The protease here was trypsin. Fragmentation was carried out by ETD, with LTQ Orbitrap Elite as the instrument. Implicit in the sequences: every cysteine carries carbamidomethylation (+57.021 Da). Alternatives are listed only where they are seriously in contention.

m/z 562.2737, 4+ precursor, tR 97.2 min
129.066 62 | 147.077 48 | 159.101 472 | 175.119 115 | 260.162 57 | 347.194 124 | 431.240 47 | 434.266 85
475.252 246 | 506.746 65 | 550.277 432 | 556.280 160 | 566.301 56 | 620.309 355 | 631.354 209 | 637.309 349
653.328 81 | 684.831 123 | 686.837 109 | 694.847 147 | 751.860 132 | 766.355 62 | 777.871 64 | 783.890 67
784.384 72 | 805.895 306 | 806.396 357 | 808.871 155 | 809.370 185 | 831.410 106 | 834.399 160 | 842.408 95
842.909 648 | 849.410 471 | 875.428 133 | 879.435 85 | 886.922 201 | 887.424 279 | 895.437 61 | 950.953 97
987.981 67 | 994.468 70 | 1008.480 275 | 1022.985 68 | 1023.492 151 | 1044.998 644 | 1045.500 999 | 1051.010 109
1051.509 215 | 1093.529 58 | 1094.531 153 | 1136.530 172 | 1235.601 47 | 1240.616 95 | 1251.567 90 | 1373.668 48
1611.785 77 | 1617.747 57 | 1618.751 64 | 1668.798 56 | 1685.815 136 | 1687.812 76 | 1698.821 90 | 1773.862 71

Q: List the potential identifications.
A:
#1 ELSQRDEHVQELESYIDR (0.99)

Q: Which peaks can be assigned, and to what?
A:
147.077: c(1)
159.101: z(1)
175.119: y(1)
260.162: c(2)
347.194: c(3)
475.252: c(4)
506.746: c(8)^2
550.277: z(4)
556.280: c(9)^2
620.309: c(10)^2
631.354: c(5)
637.309: z(5)
653.328: y(5)
684.831: c(11)^2
686.837: z(11)^2
766.355: z(6)
805.895: c(13)^2
806.396: c(13)^2 13C
808.871: z(13)^2
809.370: z(13)^2 13C
849.410: c(14)^2
875.428: c(7)
879.435: z(7)
886.922: z(14)^2
887.424: z(14)^2 13C
950.953: z(15)^2
994.468: z(16)^2
1008.480: z(8)
1044.998: c(17)^2
1045.500: c(17)^2 13C
1051.010: z(17)^2
1051.509: z(17)^2 13C
1136.530: z(9)
1235.601: z(10)
1373.668: z(11)+H
1617.747: z(13)+H
1618.751: z(13)+H 13C

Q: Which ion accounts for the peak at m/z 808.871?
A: The ion z(13)^2 gives the peak at m/z 808.871; it corresponds to the last 13 residues (DEHVQELESYIDR), charge 2+.

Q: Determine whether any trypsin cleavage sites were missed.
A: Count: 1. Location: after R5.